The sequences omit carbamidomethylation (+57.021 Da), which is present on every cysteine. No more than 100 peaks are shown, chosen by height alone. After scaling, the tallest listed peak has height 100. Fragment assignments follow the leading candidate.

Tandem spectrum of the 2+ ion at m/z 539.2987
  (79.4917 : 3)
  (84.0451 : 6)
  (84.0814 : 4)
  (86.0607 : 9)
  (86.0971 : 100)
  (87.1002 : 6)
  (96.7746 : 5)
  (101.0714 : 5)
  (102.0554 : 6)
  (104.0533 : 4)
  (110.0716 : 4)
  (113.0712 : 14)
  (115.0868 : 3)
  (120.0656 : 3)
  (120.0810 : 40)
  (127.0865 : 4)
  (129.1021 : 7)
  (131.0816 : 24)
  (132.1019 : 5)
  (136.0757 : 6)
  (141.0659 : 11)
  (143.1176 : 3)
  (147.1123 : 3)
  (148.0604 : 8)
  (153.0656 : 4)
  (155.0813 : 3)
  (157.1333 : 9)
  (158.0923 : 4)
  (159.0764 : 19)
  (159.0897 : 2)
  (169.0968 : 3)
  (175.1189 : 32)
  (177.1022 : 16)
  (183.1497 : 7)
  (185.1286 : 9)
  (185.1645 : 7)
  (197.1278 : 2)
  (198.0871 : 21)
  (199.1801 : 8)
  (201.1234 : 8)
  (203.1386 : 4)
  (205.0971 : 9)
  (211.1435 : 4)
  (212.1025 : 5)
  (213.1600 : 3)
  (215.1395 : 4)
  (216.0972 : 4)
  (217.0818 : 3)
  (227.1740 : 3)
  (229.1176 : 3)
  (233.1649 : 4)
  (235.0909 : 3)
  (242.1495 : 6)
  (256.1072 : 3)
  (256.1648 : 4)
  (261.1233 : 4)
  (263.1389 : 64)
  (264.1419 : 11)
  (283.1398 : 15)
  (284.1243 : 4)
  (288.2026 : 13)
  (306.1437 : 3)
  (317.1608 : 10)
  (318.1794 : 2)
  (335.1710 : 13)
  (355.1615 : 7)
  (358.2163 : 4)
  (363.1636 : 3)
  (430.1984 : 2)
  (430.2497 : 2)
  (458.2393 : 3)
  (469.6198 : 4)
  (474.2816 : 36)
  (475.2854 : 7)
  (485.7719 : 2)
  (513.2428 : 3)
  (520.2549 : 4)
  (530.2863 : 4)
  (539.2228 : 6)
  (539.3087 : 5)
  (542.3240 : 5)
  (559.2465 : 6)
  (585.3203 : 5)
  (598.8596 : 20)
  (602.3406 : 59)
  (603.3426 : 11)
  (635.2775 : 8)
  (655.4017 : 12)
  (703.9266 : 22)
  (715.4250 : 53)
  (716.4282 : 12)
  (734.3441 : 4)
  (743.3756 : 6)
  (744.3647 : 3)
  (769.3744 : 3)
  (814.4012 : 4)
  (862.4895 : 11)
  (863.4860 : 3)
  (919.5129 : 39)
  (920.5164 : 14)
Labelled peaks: 175.1189 y(1) +R; 288.2026 y(2) +L; 474.2816 y(3) +W; 602.3406 y(4) +Q; 715.4250 y(5) +L; 358.2163 y(5) 2+; 862.4895 y(6) +F; 919.5129 y(7) +G; 159.0764 b(2) +GT; 216.0972 b(3) +G; 363.1636 b(4) +F; 158.0923 y(1)-NH3; 141.0659 b(2)-H2O; 198.0871 b(3)-H2O; 458.2393 b(5)-H2O; 131.0816 a(2); 335.1710 a(4); 530.2863 parent-H2O 2+; 177.1022 internal-GF-CO; 205.0971 internal-GF; 242.1495 internal-LQ; 306.1437 internal-TGF; 318.1794 internal-GFL; 84.0451 immonium Q-NH3; 86.0971 immonium L/I; 101.0714 immonium Q; 120.0810 immonium F; 159.0897 immonium W; 87.1002 immonium L/I iso1; 475.2854 y(3) iso1; 603.3426 y(4) iso1; 716.4282 y(5) iso1; 863.4860 y(6) iso1; 920.5164 y(7) iso1
Possible peptides: {"GTGFLQWLR": "99%"}
Elemental formula: C51H76N14O12
Precursor error: +5.7 ppm
Matched intensity: 58%
Bond coverage: 7 of 8
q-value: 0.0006
Observed mass: 1076.583 Da

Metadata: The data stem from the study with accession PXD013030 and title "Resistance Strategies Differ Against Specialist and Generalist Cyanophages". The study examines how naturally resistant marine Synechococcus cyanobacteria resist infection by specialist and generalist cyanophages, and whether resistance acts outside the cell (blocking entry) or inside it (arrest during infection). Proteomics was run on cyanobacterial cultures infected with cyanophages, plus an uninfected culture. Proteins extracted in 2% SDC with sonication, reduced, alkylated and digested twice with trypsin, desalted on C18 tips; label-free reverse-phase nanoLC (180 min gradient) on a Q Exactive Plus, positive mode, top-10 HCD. Digestion protease: trypsin. MS/MS fragmentation: HCD.